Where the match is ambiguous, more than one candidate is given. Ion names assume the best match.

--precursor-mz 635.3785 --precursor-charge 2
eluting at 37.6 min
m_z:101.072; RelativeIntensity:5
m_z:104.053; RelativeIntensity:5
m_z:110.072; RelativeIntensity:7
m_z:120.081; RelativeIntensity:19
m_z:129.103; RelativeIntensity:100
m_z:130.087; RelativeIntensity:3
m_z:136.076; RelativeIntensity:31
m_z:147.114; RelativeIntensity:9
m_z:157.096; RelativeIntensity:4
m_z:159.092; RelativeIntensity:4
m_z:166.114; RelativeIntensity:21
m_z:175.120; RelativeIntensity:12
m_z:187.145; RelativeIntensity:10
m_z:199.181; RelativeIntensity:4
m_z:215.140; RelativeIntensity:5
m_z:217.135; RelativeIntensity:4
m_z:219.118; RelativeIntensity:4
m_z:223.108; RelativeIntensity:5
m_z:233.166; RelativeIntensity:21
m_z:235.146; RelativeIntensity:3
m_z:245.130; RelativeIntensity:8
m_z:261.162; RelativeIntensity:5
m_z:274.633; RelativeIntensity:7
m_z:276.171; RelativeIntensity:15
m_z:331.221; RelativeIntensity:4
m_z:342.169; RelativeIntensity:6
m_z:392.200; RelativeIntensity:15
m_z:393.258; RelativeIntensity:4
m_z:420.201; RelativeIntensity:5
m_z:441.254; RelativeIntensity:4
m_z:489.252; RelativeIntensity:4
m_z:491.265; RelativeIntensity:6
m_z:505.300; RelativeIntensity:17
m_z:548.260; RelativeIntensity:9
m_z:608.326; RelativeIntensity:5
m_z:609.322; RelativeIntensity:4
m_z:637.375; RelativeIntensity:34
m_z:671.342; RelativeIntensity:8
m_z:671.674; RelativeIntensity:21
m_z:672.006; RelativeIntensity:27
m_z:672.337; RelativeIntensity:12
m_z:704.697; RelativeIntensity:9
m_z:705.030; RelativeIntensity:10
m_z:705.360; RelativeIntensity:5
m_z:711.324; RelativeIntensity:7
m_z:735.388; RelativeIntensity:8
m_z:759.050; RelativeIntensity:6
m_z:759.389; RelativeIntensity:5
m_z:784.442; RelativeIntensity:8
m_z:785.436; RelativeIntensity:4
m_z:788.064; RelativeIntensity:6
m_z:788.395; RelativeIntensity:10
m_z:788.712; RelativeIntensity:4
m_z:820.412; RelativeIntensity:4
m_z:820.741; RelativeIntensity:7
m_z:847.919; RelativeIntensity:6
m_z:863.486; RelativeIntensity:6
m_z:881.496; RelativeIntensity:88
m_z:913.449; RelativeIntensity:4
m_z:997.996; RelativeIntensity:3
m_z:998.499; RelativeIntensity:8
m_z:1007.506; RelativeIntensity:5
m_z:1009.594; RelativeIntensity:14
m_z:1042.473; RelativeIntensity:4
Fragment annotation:
ion	m/z
y1	147.114
y5	637.375
y6	784.442
y7	881.496
y7^2	441.254
y8	1009.594
y8^2	505.300
b2	261.162
y1-H2O	129.103
y1-NH3	130.087
a2	233.166
internal FPF	392.200
internal PFPF	489.252
internal PFFV	491.265
internal PFPFFV	735.388
imm. F	120.081
Candidate sequences:
1) LFKPFPFFVK (firm)
Monoisotopic mass: 1268.7322 Da | Mass error: +8.1 ppm | Backbone bonds with an ion: 5 of 9 | Protein match: Glutamate-1-semialdehyde 2,1-aminomutase (hemL, Q6M0P5) | Location: 31-40 | Species: Methanococcus maripaludis

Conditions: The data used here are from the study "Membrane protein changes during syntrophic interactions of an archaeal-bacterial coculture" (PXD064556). Species listed for the study: Nitratidesulfovibrio vulgaris str. Hildenborough and Methanococcus maripaludis S2. Conditions of this sample: material: whole cells; medium: CCMA medium, anaerobic, 37 °C; time: stationary phase. Peptides were generated by digestion with trypsin. Fragmentation was carried out by HCD, with Orbitrap Exploris 480 as the instrument.